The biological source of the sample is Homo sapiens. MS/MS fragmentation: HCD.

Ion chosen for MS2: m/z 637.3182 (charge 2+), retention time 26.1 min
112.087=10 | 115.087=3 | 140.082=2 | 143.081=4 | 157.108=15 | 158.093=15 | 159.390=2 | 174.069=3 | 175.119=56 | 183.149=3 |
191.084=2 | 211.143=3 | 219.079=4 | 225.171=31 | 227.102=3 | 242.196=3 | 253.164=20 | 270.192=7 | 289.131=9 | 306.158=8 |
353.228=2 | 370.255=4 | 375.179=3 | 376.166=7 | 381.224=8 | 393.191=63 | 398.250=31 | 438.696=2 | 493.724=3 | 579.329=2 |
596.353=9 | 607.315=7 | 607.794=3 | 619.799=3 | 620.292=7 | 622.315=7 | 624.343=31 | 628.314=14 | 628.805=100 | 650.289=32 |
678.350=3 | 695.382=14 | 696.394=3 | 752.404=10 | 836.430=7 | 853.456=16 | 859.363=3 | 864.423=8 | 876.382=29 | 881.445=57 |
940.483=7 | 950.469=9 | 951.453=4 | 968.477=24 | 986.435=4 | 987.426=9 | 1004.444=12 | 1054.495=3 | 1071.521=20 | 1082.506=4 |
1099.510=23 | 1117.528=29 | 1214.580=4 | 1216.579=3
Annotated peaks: 175.119 -> y1 | 306.158 -> y2 | 393.191 -> y3 | 650.289 -> y6 | 876.382 -> y8 | 438.696 -> y8++ | 1004.444 -> y9 | 1117.528 -> y10 | 270.192 -> b2 | 398.250 -> b3 | 624.343 -> b5 | 695.382 -> b6 | 752.404 -> b7 | 881.445 -> b8 | 968.477 -> b9 | 1099.510 -> b10 | 157.108 -> y1-H2O | 158.093 -> y1-NH3 | 289.131 -> y2-NH3 | 375.179 -> y3-H2O | 376.166 -> y3-NH3 | 859.363 -> y8-NH3 | 986.435 -> y9-H2O | 987.426 -> y9-NH3 | 493.724 -> y9-H2O++ | 253.164 -> b2-NH3 | 381.224 -> b3-NH3 | 607.315 -> b5-NH3 | 678.350 -> b6-NH3 | 864.423 -> b8-NH3 | 950.469 -> b9-H2O | 951.453 -> b9-NH3 | 242.196 -> a2 | 370.255 -> a3 | 596.353 -> a5 | 853.456 -> a8 | 940.483 -> a9 | 1071.521 -> a10 | 628.314 -> prec-H2O++ | 628.805 -> prec-NH3++ | 191.084 -> internal SM-CO | 219.079 -> internal SM | 227.102 -> internal PE | 112.087 -> imm. R-NH3
Ranking:
- RLQPEAGESMR (0.99)
Modifications: none
Monoisotopic mass: 1272.6245 Da
Explained intensity: 88%
Organism: Homo sapiens
Residues the ladder does not order: P4-E5